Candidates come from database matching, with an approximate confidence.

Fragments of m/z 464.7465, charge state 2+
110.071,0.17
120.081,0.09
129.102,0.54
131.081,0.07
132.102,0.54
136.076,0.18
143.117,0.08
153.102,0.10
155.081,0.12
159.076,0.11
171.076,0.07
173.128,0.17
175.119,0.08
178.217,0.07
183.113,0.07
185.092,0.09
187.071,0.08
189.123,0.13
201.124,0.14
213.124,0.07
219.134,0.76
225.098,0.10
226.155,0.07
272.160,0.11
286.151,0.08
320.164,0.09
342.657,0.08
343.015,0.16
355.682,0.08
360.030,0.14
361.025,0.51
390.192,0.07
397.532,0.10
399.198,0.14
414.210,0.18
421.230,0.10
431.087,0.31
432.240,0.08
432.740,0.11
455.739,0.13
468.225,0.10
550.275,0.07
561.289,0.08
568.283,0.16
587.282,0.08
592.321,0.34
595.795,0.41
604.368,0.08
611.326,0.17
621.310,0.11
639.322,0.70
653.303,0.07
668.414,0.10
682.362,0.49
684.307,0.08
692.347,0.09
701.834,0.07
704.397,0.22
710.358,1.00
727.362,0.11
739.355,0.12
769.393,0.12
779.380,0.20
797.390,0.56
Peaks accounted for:
y(1) 132.10
y(2) 219.13
b(2) 286.15
b(3) 414.21
b(5) 568.28
b(6) 639.32
b(6)^2 320.16
b(7) 710.36
b(7)^2 355.68
b(8) 797.39
b(8)^2 399.20
y(2)-H2O 201.12
y(3)-H2O 272.16
b(5)-H2O 550.28
b(6)-H2O 621.31
b(7)-H2O 692.35
b(8)-H2O 779.38
b(8)-H2O^2 390.19
a(6) 611.33
a(7) 682.36
a(8) 769.39
precursor-H2O^2 455.74
int AS-CO 131.08
int PG 155.08
int AS 159.08
Proposed sequence: ERQPGAASL
Confidence: secure, 99%
Alternative assignments: none
PTMs: none; Monoisotopic mass: 927.4774 Da; Precursor error: +1.1 ppm; Explained intensity: 53%; Species: Homo sapiens; Residues the ladder does not order: E1-R2, P4-G5

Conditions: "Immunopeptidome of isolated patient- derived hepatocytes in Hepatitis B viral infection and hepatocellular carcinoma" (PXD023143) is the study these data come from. Source species: Homo sapiens. Recorded for this sample: extract: HLA-I bound peptides (immunoprecipitation). No protease was added before measurement. The instrument in this experiment was Orbitrap Fusion Lumos; ions were fragmented by HCD.